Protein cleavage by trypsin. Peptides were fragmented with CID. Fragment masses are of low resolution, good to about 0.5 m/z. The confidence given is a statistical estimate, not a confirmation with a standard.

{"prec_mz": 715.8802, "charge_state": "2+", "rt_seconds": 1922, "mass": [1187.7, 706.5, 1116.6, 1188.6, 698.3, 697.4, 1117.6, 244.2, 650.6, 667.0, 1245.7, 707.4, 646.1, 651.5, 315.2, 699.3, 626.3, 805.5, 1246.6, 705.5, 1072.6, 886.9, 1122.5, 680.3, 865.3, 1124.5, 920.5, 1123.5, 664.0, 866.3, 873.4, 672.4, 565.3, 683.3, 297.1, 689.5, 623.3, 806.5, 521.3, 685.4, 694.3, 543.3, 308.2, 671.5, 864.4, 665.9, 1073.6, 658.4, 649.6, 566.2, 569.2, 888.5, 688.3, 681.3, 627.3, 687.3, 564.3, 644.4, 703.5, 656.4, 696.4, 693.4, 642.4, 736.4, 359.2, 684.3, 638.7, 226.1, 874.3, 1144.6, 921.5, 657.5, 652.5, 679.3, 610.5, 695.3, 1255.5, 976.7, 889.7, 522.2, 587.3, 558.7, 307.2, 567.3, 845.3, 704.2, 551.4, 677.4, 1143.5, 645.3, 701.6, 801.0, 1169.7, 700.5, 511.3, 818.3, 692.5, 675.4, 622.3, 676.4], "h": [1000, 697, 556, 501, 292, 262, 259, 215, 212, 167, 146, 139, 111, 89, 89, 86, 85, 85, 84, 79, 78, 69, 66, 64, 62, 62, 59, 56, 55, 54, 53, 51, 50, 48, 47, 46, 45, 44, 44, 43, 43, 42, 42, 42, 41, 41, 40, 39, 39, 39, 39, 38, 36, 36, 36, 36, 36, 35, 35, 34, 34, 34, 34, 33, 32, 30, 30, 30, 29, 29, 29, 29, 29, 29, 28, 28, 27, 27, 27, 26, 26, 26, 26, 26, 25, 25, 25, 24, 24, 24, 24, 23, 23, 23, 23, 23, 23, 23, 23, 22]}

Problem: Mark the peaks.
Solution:
mz,ion
1187.7,b11
706.5,y6
1116.6,y10
1188.6,b11 13C
697.4,a7
1117.6,y10 13C
244.2,y2
1245.7,y11
315.2,b3
626.3,b6
805.5,y7
1246.6,y11 13C
1072.6,b10
920.5,y8
297.1,b3-H2O
806.5,y7 13C
543.3,y5
1073.6,b10 13C
888.5,b8
627.3,b6 13C
359.2,y3
226.1,y2-H2O
921.5,y8 13C
889.7,b8 13C
1169.7,b11-H2O
511.3,b5

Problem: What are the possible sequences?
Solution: GKEPVDVYAIDPK - secure

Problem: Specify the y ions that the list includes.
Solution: y2, y3, y5, y6, y7, y8, y10 and y11.

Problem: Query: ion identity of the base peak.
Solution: The annotation at m/z 1187.7 is b11, which stands for the first 11 residues (GKEPVDVYAID), charge 1+.

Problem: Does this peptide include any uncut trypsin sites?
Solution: It contains 1, located after K2.

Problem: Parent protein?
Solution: Uncharacterized protein (CHLRE_08g378601v5, A0A2K3DHV9), residues 35 to 47.